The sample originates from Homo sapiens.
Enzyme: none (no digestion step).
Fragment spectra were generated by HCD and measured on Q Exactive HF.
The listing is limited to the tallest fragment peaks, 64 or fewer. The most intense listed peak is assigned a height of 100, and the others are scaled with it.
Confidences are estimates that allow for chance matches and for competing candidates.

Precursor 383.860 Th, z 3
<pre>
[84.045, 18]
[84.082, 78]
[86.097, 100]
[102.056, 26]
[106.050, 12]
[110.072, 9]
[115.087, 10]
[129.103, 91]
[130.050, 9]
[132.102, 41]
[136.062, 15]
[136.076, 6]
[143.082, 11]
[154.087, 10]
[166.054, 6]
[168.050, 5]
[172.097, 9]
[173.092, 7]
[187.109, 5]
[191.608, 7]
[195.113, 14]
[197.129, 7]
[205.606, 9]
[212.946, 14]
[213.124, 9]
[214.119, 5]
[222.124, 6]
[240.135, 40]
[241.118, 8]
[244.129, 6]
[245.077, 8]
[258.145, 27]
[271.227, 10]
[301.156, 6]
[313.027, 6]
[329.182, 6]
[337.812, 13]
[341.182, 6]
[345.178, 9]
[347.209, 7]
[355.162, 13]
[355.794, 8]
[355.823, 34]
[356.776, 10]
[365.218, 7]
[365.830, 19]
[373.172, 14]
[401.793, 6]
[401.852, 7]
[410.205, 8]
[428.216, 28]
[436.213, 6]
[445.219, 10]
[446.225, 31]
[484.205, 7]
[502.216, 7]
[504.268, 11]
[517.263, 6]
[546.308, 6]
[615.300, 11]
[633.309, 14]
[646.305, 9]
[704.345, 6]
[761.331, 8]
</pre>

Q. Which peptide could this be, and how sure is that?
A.
  KESTAEKDEL (high)

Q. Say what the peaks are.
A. 132.102 = y1, 504.268 = y4, 633.309 = y5, 704.345 = y6, 258.145 = b2, 345.178 = b3, 173.092 = b3^2+, 446.225 = b4, 517.263 = b5, 646.305 = b6, 445.219 = b8^2+, 615.300 = y5-18, 240.135 = b2-18, 241.118 = b2-17, 428.216 = b4-18, 436.213 = b8-18^2+, 329.182 = internal-AEK, 355.162 = internal-EKD-18, 373.172 = internal-EKD, 502.216 = internal-EKDE, 84.045 = Imm-E-18, 84.082 = Imm-K-17, 86.097 = Imm-L/I, 102.056 = Imm-E

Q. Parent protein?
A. Putative endoplasmin-like protein (HSP90B2P, Q58FF3), residues 390 to 399; number of other genes with the same peptide: 1.

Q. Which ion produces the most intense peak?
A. It is Imm-L/I at m/z 86.097: the immonium ion of leucine or isoleucine.